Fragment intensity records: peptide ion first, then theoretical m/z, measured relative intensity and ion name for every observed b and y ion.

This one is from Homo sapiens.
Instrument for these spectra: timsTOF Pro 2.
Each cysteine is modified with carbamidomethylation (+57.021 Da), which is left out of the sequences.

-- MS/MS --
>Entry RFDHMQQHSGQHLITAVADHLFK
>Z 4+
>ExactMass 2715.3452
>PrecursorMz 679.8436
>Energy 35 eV
(544.3242 m/z, 405) [y4],(556.2626 m/z, 360) [b4],(612.7700 m/z, 348) [b10²⁺],(659.3511 m/z, 424) [y5],(676.7993 m/z, 619) [b11²⁺],
(687.3032 m/z, 588) [b5],(730.3882 m/z, 607) [y6],(745.3287 m/z, 999) [b12²⁺],(801.8708 m/z, 790) [b13²⁺],(815.3617 m/z, 639) [b6],
(818.9439 m/z, 582) [y15²⁺],(829.4567 m/z, 443) [y7],(887.4734 m/z, 512) [y16²⁺],(900.4938 m/z, 386) [y8],(1001.5414 m/z, 778) [y9],
(1114.6255 m/z, 322) [y10],(1352.5913 m/z, 152) [b11]

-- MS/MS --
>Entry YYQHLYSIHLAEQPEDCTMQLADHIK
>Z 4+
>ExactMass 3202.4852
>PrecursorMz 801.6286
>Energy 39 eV
(260.1969 m/z, 222) [y2],(327.1339 m/z, 137) [b2],(397.2558 m/z, 244) [y3],(455.1925 m/z, 304) [b3],(478.2551 m/z, 258) [y8²⁺],
(512.2827 m/z, 193) [y4],(528.7789 m/z, 330) [y9²⁺],(583.3198 m/z, 343) [y5],(592.2514 m/z, 203) [b4],(603.2905 m/z, 258) [b9²⁺],
(608.7943 m/z, 265) [y10²⁺],(659.8326 m/z, 160) [b10²⁺],(666.3077 m/z, 228) [y11²⁺],(695.3511 m/z, 160) [b11²⁺],(696.4039 m/z, 999) [y6],
(705.3355 m/z, 66) [b5],(759.8724 m/z, 144) [b12²⁺],(779.3554 m/z, 193) [y13²⁺],(823.9017 m/z, 176) [b13²⁺],(824.4625 m/z, 443) [y7],
(868.3988 m/z, 70) [b6],(872.4281 m/z, 127) [b14²⁺],(907.9060 m/z, 281) [y15²⁺],(936.9494 m/z, 168) [b15²⁺],(943.4246 m/z, 172) [y16²⁺],
(955.4308 m/z, 100) [b7],(955.5030 m/z, 213) [y8],(994.4629 m/z, 90) [b16²⁺],(1056.5507 m/z, 74) [y9],(1068.4961 m/z, 137) [y18²⁺],
(1068.5149 m/z, 162) [b8],(1074.4781 m/z, 105) [b17²⁺],(1125.0021 m/z, 277) [b18²⁺],(1168.5541 m/z, 119) [y20²⁺],(1190.5223 m/z, 183) [b19²⁺],
(1205.5739 m/z, 72) [b9],(1216.5813 m/z, 113) [y10],(1331.6083 m/z, 156) [y11],(1404.1256 m/z, 76) [b23²⁺],(1460.6509 m/z, 103) [y12]

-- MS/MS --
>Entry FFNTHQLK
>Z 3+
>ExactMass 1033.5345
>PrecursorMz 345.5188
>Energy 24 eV
(295.1441 m/z, 699) [b2],(370.7061 m/z, 899) [y6²⁺],(388.1797 m/z, 726) [b6²⁺],(388.2554 m/z, 581) [y3],(444.2403 m/z, 999) [y7²⁺],
(525.3143 m/z, 718) [y4],(626.3621 m/z, 899) [y5],(647.2936 m/z, 963) [b5],(740.4050 m/z, 409) [y6],(775.3522 m/z, 363) [b6]

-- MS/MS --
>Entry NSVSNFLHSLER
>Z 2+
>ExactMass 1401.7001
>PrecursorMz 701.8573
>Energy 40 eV
(301.1506 m/z, 123) [b3],(304.1616 m/z, 196) [y2],(388.1827 m/z, 130) [b4],(417.2456 m/z, 165) [y3],(502.2256 m/z, 97) [b5],
(504.2776 m/z, 253) [y4],(641.3365 m/z, 999) [y5],(649.2940 m/z, 147) [b6],(754.4206 m/z, 422) [y6],(762.3781 m/z, 123) [b7],
(899.4370 m/z, 128) [b8],(901.4890 m/z, 187) [y7],(986.4690 m/z, 75) [b9],(1015.5320 m/z, 332) [y8],(1102.5640 m/z, 271) [y9],
(1201.6324 m/z, 105) [y10],(1228.5957 m/z, 119) [b11],(1288.6644 m/z, 46) [y11]

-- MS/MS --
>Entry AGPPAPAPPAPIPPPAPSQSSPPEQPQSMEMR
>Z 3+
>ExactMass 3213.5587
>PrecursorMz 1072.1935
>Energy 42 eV
(562.2984 m/z, 646) [b7],(653.2745 m/z, 534) [y5],(665.2999 m/z, 474) [y11²⁺],(827.4410 m/z, 474) [b10],(878.3859 m/z, 267) [y7],
(908.4036 m/z, 568) [y16²⁺],(1006.4445 m/z, 224) [y8],(1037.5779 m/z, 413) [b12],(1089.5013 m/z, 999) [y20²⁺],(1327.1411 m/z, 482) [y25²⁺],
(1329.5925 m/z, 353) [y11],(1399.7732 m/z, 164) [b16]

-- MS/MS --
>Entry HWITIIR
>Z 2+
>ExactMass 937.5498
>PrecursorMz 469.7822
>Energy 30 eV
(288.2030 m/z, 270) [y2],(324.1455 m/z, 603) [b2],(401.2871 m/z, 128) [y3],(437.2296 m/z, 154) [b3],(502.3347 m/z, 480) [y4],
(538.2772 m/z, 193) [b4],(615.4188 m/z, 817) [y5],(651.3613 m/z, 130) [b5],(764.4454 m/z, 160) [b6],(801.4981 m/z, 999) [y6]

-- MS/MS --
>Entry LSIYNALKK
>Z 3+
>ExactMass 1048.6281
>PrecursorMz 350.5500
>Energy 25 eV
(275.2078 m/z, 931) [y2],(368.7213 m/z, 495) [y6²⁺],(388.2918 m/z, 256) [y3],(459.3289 m/z, 303) [y4],(468.7793 m/z, 504) [y8²⁺],
(573.3719 m/z, 487) [y5],(591.3137 m/z, 427) [b5],(736.4352 m/z, 999) [y6],(849.5193 m/z, 243) [y7]

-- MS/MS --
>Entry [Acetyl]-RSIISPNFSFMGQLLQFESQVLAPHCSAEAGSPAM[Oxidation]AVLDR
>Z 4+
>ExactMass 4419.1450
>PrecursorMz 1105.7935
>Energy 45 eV
(754.3718 m/z, 126) [b13²⁺],(892.9064 m/z, 54) [y17²⁺],(1034.5011 m/z, 716) [y20²⁺],(1069.5406 m/z, 247) [b18²⁺],(1098.5304 m/z, 421) [y21²⁺],
(1103.5514 m/z, 999) [y11],(1206.5677 m/z, 752) [y23²⁺],(1232.5940 m/z, 445) [y12]

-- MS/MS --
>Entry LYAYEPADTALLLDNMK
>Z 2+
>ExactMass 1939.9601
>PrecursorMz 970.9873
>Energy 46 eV
(277.1547 m/z, 574) [b2],(278.1533 m/z, 388) [y2],(348.1918 m/z, 999) [b3],(392.1962 m/z, 270) [y3],(507.2231 m/z, 459) [y4],
(511.2551 m/z, 466) [b4],(620.3073 m/z, 496) [y5],(640.2977 m/z, 837) [b5],(733.3913 m/z, 756) [y6],(737.3505 m/z, 233) [b6],
(808.3876 m/z, 310) [b7],(846.4753 m/z, 152) [y7],(917.5125 m/z, 567) [y8],(923.4146 m/z, 230) [b8],(1018.5601 m/z, 253) [y9],
(1024.4622 m/z, 138) [b9],(1133.5870 m/z, 327) [y10],(1204.6241 m/z, 182) [y11],(1208.5834 m/z, 91) [b11],(1301.6770 m/z, 726) [y12],
(1321.6675 m/z, 182) [b12],(1430.7196 m/z, 159) [y13],(1593.7828 m/z, 250) [y14]

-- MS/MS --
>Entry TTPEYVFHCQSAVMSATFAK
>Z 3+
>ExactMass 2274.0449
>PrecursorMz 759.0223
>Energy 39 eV
(203.1026 m/z, 311) [b2],(365.2183 m/z, 334) [y3],(429.1980 m/z, 244) [b4],(463.2442 m/z, 225) [y9²⁺],(466.2660 m/z, 152) [y4],
(537.3031 m/z, 241) [y5],(592.2613 m/z, 132) [b5],(624.3351 m/z, 286) [y6],(650.8049 m/z, 328) [y12²⁺],(719.3343 m/z, 356) [y13²⁺],
(755.3756 m/z, 772) [y7],(760.8456 m/z, 227) [b13²⁺],(792.8685 m/z, 123) [y14²⁺],(842.4027 m/z, 253) [y15²⁺],(854.4440 m/z, 180) [y8],
(905.4004 m/z, 56) [b16²⁺],(923.9344 m/z, 337) [y16²⁺],(925.4811 m/z, 311) [y9],(955.9242 m/z, 166) [b17²⁺],(988.4557 m/z, 438) [y17²⁺],
(1012.5132 m/z, 267) [y10],(1036.9821 m/z, 999) [y18²⁺],(1140.5718 m/z, 154) [y11],(1300.6024 m/z, 258) [y12],(1437.6614 m/z, 115) [y13]

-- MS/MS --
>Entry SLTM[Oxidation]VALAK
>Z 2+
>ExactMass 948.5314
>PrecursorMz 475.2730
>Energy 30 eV
(218.1499 m/z, 999) [y2],(331.2340 m/z, 863) [y3],(402.2711 m/z, 847) [y4],(548.2748 m/z, 503) [b5],(619.3120 m/z, 839) [b6],
(732.3961 m/z, 663) [b7],(803.4332 m/z, 392) [b8]

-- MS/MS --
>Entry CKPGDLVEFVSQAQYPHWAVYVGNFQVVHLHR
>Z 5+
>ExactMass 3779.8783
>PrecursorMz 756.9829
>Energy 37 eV
(281.6641 m/z, 573) [y4²⁺],(312.1779 m/z, 464) [y2],(385.6969 m/z, 693) [b7²⁺],(425.2619 m/z, 846) [y3],(444.7617 m/z, 540) [y7²⁺],
(450.2182 m/z, 622) [b8²⁺],(518.2960 m/z, 584) [y8²⁺],(523.7524 m/z, 328) [b9²⁺],(558.2341 m/z, 748) [b5],(562.3209 m/z, 366) [y4],
(573.2866 m/z, 568) [b10²⁺],(575.3174 m/z, 464) [y9²⁺],(603.8282 m/z, 824) [y10²⁺],(616.8026 m/z, 633) [b11²⁺],(653.3624 m/z, 628) [y11²⁺],
(661.3893 m/z, 966) [y5],(671.3181 m/z, 431) [b6],(680.8319 m/z, 584) [b12²⁺],(716.3505 m/z, 349) [b13²⁺],(734.8940 m/z, 639) [y12²⁺],
(760.4576 m/z, 339) [y6],(770.3865 m/z, 693) [b7],(784.4282 m/z, 742) [y13²⁺],(819.9468 m/z, 355) [y14²⁺],(888.5162 m/z, 824) [y7],
(899.4291 m/z, 999) [b8],(912.9865 m/z, 388) [y15²⁺],(981.5159 m/z, 606) [y16²⁺],(1030.0422 m/z, 557) [y17²⁺],(1035.5847 m/z, 595) [y8],
(1046.4976 m/z, 240) [b9],(1111.5740 m/z, 349) [y18²⁺],(1145.5659 m/z, 131) [b10],(1149.6276 m/z, 207) [y9],(1157.0597 m/z, 497) [b20²⁺],
(1206.6490 m/z, 328) [y10],(1211.1218 m/z, 464) [y20²⁺],(1232.5980 m/z, 333) [b11],(1275.1511 m/z, 393) [y21²⁺],(1305.7174 m/z, 268) [y11],
(1318.6671 m/z, 158) [y22²⁺],(1368.2013 m/z, 317) [y23²⁺],(1431.6937 m/z, 300) [b13]

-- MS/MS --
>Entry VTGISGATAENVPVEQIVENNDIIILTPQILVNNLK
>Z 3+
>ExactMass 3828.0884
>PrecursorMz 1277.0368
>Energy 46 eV
(687.3672 m/z, 427) [b8],(739.9689 m/z, 514) [y13²⁺],(758.4043 m/z, 572) [b9],(887.4469 m/z, 999) [b10],(1001.4898 m/z, 417) [b11],
(1038.6306 m/z, 757) [y9],(1100.5582 m/z, 446) [b12],(1139.6783 m/z, 592) [y10],(1252.7623 m/z, 271) [y11],(1296.6794 m/z, 572) [b14],
(1365.8464 m/z, 359) [y12]